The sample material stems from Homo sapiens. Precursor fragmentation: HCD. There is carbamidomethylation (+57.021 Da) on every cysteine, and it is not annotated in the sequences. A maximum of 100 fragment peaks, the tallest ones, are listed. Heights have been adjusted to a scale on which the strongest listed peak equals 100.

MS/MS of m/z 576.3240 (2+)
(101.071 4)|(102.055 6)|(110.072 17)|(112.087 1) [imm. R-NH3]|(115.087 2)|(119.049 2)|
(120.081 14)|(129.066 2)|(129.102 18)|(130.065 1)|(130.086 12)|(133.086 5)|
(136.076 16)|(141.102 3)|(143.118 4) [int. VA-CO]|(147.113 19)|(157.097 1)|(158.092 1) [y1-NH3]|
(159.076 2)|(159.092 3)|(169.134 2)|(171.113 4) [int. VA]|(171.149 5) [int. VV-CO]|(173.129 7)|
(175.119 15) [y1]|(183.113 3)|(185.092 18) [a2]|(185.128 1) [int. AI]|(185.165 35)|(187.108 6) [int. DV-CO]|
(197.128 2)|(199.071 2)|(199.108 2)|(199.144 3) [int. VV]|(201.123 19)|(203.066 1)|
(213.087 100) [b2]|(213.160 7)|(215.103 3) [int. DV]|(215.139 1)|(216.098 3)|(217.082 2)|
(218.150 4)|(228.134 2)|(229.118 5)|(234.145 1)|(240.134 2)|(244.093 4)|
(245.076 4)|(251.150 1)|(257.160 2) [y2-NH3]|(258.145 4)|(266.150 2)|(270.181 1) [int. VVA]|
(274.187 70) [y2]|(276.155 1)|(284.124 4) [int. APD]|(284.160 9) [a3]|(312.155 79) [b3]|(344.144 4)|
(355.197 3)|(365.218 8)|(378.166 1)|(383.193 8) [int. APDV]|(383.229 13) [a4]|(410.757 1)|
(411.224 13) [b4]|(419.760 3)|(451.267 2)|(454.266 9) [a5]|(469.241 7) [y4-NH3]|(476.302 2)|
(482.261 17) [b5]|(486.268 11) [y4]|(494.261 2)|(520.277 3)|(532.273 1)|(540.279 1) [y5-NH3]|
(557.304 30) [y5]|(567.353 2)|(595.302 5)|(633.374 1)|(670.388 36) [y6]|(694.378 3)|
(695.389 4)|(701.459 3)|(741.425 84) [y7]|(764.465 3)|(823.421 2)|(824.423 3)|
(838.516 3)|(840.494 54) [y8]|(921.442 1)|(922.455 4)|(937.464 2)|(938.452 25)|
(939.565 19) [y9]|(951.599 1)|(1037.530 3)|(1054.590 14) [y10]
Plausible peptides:
  PDVVAIAPDVR | 0.99
Molecular formula: C51H86N14O16
Theoretical neutral mass: 1150.6346 Da
Precursor mass error: -1.0 ppm
Matched intensity: 65%
Protein match: N-acetylmuramoyl-L-alanine amidase (PGLYRP2, Q96PD5)
Position in protein: 156-166
Precursor neutral mass: 1150.633 Da
Order not fixed by the main ion series: P8-D9